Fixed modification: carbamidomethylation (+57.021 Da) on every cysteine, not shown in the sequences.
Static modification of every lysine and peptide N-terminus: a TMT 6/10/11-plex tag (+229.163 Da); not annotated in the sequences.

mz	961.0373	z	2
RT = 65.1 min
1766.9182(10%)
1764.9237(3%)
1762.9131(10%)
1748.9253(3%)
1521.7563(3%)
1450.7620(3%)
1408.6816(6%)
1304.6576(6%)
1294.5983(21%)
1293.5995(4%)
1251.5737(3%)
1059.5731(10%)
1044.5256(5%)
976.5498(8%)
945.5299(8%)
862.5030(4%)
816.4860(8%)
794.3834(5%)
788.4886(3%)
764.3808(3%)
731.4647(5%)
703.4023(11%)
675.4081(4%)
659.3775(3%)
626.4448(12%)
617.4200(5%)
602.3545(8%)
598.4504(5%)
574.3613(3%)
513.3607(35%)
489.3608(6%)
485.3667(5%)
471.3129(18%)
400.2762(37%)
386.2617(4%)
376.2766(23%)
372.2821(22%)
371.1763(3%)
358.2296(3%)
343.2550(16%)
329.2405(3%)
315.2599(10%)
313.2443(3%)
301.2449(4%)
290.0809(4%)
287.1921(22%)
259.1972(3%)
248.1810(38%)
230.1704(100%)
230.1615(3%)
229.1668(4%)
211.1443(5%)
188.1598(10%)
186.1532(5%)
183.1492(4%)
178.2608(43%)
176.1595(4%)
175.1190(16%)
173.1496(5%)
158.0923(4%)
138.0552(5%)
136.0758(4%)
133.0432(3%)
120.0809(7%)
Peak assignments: 376.2766 = y_1, 489.3608 = y_2, 617.4200 = y_3, 731.4647 = y_4, 862.5030 = y_5, 976.5498 = y_6, 1450.7620 = y_10, 343.2550 = b_1, 471.3129 = b_2, 602.3545 = b_3, 703.4023 = b_4, 816.4860 = b_5, 945.5299 = b_6, 1059.5731 = b_7, 1304.6576 = b_9, 315.2599 = a_1, 574.3613 = a_3, 675.4081 = a_4, 788.4886 = a_5, 230.1704 = tag ion
Leading candidate: LQMTIENMNQLK
Probability correct: 0.99
PTMs: only the fixed ones | Calculated mass: 1920.0578 Da | Precursor mass error: +1.2 ppm | Share of listed intensity explained: 39% | Bond coverage: 11 of 11 | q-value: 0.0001 | Order not fixed by the main ion series: none

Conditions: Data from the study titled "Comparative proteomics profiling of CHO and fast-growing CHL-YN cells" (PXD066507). Origin (species): Cricetulus griseus. The sample: tmt channels: CHO-K1-IgG cells, CHL-YN-IgG cells, lung tissue (triplicates); fraction: 24. The protease here was trypsin. The instrument in this experiment was Orbitrap Fusion Lumos; ions were fragmented by HCD.